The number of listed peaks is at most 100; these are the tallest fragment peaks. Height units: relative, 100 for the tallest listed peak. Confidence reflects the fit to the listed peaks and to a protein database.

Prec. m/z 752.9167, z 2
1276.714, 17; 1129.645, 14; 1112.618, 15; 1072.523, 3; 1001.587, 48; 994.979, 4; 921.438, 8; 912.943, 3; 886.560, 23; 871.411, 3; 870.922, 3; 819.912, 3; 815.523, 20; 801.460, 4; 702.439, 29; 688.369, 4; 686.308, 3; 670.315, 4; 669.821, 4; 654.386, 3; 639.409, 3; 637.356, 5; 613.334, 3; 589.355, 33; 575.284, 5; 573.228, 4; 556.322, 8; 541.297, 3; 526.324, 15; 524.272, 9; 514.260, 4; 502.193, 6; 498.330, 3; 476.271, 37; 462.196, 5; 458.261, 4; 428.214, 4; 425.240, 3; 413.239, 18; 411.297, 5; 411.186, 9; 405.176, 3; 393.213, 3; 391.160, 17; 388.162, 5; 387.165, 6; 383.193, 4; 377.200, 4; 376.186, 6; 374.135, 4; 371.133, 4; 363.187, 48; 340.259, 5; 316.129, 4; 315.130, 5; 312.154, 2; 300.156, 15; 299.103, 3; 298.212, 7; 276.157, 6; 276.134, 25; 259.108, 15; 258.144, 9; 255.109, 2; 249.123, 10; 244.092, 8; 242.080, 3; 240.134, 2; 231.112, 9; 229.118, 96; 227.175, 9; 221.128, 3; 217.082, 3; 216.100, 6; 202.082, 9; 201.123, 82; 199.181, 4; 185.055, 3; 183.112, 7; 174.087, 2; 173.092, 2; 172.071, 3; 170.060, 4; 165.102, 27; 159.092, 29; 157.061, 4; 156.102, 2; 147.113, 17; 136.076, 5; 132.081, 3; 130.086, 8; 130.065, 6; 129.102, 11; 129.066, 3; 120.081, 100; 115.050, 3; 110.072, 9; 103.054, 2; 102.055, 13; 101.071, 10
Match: VEFQDALLLLSEK - 99%
Modified residues: none
Elemental formula: C69H113N15O22
Calculated mass: 1503.8185 Da
Bonds covered: 11 of 12
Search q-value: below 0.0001
Protein match: Heat shock protein 60A (Hsp60A, O02649)
Observed mass: 1503.819 Da
Order taken from the database: V1-E2
Peak identities: y1 +K 147.11; y2 +E 276.16; y3 +S 363.19; y4 +L 476.27; y5 +L 589.36; y6 +L 702.44; y7 +L 815.52; y8 +A 886.56; y9 +D 1001.59; y10 +Q 1129.65; y11 +F 1276.71; b2 +VE 229.12; b3 +F 376.19; y1-H2O 129.10; y1-NH3 130.09; y2-H2O 258.14; y4-H2O 458.26; y10-NH3 1112.62; y10-H2O^2 556.32; a2 201.12; LL-CO internal 199.18; QD-CO internal 216.10; SE internal 217.08; LL internal 227.18; QD internal 244.09; FQ internal 276.13; ALL internal 298.21; DAL internal 300.16; QDA internal 315.13; LLL internal 340.26; EFQ-H2O internal 387.17; FQD internal 391.16; EFQ internal 405.18; ALLL internal 411.30; DALL internal 413.24; QDAL internal 428.21; FQDA internal 462.20; imm. Q 101.07; imm. E 102.06; imm. F 120.08

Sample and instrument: Species of origin: Drosophila melanogaster. The proteins were cleaved with trypsin. Fragmentation was carried out by HCD, with Q Exactive as the instrument.